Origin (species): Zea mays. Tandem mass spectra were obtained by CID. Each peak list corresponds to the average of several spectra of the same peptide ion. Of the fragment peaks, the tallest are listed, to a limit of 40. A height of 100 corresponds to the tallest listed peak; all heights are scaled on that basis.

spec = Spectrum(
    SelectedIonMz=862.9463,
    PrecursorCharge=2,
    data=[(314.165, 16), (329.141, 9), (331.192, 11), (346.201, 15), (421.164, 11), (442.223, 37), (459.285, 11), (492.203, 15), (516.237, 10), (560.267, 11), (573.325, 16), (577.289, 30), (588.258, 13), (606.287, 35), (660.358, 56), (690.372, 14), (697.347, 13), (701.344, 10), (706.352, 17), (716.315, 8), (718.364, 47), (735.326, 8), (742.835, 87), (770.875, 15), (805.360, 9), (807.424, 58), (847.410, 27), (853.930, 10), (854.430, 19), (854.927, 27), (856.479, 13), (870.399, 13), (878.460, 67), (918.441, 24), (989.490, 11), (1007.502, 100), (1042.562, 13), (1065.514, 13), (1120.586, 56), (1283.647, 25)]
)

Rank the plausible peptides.
LAEQYIEAFSNLAQK (confidence 0.99)

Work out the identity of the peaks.
314.165 -> b3, 329.141 -> int. AEQ, 346.201 -> y3, 421.164 -> int. EQY, 442.223 -> b4, 459.285 -> y4, 492.203 -> int. AEQY, 573.325 -> y5, 588.258 -> b5-17, 660.358 -> y6, 690.372 -> a6, 697.347 -> y12-18^2, 701.344 -> b6-17, 706.352 -> y12^2, 718.364 -> b6, 770.875 -> y13^2, 807.424 -> y7, 847.410 -> b7, 853.930 -> parent-18^2, 854.430 -> parent-17^2, 854.927 -> parent-17^2+i, 878.460 -> y8, 918.441 -> b8, 989.490 -> y9-18, 1007.502 -> y9, 1065.514 -> b9, 1120.586 -> y10, 1283.647 -> y11